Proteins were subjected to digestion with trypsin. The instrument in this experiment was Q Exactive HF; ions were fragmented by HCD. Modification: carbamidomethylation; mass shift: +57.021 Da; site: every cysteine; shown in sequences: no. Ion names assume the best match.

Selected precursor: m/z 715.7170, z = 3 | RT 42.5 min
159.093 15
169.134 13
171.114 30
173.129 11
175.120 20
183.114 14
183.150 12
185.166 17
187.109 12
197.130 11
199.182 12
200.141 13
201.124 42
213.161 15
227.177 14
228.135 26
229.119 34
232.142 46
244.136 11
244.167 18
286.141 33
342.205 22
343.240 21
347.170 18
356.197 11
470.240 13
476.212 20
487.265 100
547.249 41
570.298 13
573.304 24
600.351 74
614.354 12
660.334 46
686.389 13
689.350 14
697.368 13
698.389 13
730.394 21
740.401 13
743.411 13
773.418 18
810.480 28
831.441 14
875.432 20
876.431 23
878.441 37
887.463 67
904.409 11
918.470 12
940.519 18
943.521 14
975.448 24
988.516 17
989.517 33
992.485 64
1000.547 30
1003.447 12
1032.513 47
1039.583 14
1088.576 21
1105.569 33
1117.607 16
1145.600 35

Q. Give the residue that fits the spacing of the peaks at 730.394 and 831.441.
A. Peak-to-peak difference 101.047; matches threonine (T), residue mass 101.048.

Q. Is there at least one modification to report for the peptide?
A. Yes, this peptide carries deamidation on N17.

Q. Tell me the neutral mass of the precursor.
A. Using (m/z − 1.00728) × 3, the mass is 2144.129 Da.

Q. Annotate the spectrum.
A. y1 at 175.120, y2 at 232.142, y3 at 347.170, y4 at 476.212, y5 at 547.249, b10²⁺ at 573.304, y6 at 660.334, b6 at 730.394, b13²⁺ at 743.411, y7 at 773.418, b7 at 831.441, y8 at 887.463, b8 at 918.470, y9 at 1000.547, b9 at 1032.513, a10 at 1117.607, b10 at 1145.600

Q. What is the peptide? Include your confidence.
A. ERFSPLTSNLINLLAEN(+0.98)GR (prob. 99%)

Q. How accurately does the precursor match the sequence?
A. From the calculated m/z, 715.7148, an error of +3.1 ppm follows.

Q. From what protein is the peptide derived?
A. ATP synthase peripheral stalk subunit OSCP, mitochondrial (ATP5PO, A0A9L0SXV8), residues 113 to 131.

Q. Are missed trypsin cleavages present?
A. Yes, 1: after R2.

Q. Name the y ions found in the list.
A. y1, y2, y3, y4, y5, y6, y7, y8 and y9.